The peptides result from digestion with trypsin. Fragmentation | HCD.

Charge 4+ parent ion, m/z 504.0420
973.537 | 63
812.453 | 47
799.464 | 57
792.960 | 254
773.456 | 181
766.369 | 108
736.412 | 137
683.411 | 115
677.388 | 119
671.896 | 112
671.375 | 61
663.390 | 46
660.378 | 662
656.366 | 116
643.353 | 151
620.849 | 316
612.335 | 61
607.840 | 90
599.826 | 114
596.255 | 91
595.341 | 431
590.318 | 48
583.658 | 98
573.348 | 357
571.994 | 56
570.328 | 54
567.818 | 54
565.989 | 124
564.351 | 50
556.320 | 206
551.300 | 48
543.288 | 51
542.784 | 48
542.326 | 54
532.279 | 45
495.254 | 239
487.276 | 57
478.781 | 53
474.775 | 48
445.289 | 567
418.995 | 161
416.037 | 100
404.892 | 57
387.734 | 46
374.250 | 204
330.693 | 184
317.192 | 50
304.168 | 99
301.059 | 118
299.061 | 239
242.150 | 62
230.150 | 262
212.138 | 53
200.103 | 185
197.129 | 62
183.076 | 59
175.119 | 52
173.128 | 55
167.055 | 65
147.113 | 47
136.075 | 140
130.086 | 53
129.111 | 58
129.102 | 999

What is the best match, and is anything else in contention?
  TKAQLEKLQAEISQAARK (confidence 0.99)

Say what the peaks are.
y1-H2O (129.102); y1-NH3 (130.086); y1 (147.113); int AQ (200.103); b2-H2O (212.138); b2 (230.150); int QL (242.150); y6²⁺ (330.693); y3 (374.250); y4 (445.289); y17⁴⁺ (478.781); y9²⁺ (487.276); b5 (542.326); y10-NH3²⁺ (542.784); y10-NH3²⁺+i (543.288); y10²⁺ (551.300); b10²⁺ (556.320); y5 (573.348); y16³⁺ (595.341); y11²⁺ (607.840); b11-NH3²⁺ (612.335); b11²⁺ (620.849); y6-NH3 (643.353); y6 (660.378); y12-NH3²⁺ (663.390); b6 (671.375); y12²⁺ (671.896); b12²⁺ (677.388); y13²⁺ (736.412); y7 (773.456); y14²⁺ (792.960); b7 (799.464); y9 (973.537)